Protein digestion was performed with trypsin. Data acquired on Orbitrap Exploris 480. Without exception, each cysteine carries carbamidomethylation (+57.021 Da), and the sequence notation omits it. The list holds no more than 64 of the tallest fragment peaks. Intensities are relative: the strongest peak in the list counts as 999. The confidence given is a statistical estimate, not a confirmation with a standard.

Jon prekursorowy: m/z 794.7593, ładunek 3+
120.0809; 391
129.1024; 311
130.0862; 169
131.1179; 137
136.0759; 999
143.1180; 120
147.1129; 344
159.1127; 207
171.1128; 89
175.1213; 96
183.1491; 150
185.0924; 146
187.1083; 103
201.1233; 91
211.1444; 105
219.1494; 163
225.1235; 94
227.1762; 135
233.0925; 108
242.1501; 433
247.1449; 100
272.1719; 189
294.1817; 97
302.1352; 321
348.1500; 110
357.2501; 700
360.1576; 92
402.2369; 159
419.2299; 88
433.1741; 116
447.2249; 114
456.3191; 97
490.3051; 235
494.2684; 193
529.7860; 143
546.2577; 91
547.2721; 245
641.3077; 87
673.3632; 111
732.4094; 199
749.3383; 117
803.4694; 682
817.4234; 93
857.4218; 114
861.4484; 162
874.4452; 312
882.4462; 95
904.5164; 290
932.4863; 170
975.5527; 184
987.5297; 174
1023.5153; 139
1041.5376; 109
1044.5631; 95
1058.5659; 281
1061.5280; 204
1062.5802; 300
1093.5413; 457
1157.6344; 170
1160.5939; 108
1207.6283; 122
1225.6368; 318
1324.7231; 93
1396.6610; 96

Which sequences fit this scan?
LQVGQFSNIAVYSATPSYVPIK
Assignment confidence: 99%
Other possibilities: none in contention

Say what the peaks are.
{"Imm-F": 120.0809, "y1-H2O": 129.1024, "y1-NH3": 130.0862, "Imm-Y": 136.0759, "internal AV-CO": 143.1180, "y1": 147.1129, "internal AV": 171.1128, "internal PI-CO": 183.1491, "internal PS": 185.0924, "internal PI": 211.1444, "b2-NH3": 225.1235, "b2": 242.1501, "y3": 357.2501, "y7++": 402.2369, "internal PSYV": 447.2249, "y4": 456.3191, "b6": 673.3632, "y7": 803.4694, "b8-NH3": 857.4218, "b8": 874.4452, "y8": 904.5164, "y9": 975.5527, "b9": 987.5297, "b10-NH3": 1041.5376, "b10": 1058.5659, "y10": 1062.5802, "b11": 1157.6344, "y11-H2O": 1207.6283, "y11": 1225.6368, "y12": 1324.7231}
Likely interfering peptide: FVSPLYTTNMAVEAEGNAPVFK, charge 3, m/z 795.73; its peaks: b2 247.1449, y2 294.1817, y4 490.3051, y7 732.4094, y8 861.4484, y9 932.4863, b9 1023.5153, y10 1061.5280, y11 1160.5939